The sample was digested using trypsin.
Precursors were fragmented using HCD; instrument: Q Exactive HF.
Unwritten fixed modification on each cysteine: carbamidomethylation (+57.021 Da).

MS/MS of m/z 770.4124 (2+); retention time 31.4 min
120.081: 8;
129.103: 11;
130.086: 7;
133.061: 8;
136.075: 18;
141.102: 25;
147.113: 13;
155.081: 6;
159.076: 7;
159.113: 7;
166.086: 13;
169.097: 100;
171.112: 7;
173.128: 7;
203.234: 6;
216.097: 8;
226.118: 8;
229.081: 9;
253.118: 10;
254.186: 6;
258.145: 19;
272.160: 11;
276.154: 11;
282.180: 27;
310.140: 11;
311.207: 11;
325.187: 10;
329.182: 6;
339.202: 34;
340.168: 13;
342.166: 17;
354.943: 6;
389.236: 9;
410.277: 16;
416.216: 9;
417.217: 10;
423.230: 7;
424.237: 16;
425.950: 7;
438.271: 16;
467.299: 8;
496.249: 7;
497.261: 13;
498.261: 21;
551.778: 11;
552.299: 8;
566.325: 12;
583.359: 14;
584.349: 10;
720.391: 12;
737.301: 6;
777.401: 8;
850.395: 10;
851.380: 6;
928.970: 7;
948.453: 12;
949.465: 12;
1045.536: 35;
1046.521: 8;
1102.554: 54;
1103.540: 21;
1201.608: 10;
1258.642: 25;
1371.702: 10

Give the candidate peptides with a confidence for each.
PAIGVGPGNGPAYIEK (high)

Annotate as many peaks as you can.
169.097 b2; 1102.554 y11; 1045.536 y10; 339.202 b4; 282.180 b3; 1258.642 y13; 141.102 a2; 258.145 y2-H2O; 136.075 Y immonium; 438.271 b5; 410.277 a5; 147.113 y1; 720.391 y6; 129.103 y1-H2O; 311.207 a4; 551.778 y11^2+; 276.154 y2; 1371.702 y14; 1201.608 y12; 389.236 y3; 226.118 int(GPA); 777.401 y7; 552.299 y4; 130.086 y1-NH3; 171.112 int(IG); 155.081 int(GP); 254.186 a3

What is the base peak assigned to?
m/z 169.097 = b2; the first 2 residues (PA), charge 1+.

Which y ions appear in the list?
y1, y2, y3, y4, y6, y7, y10, y11, y12, y13 and y14.

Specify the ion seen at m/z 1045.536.
m/z 1045.536 represents y10, namely the last 10 residues (PGNGPAYIEK), charge 1+.

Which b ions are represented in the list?
b2, b3, b4 and b5.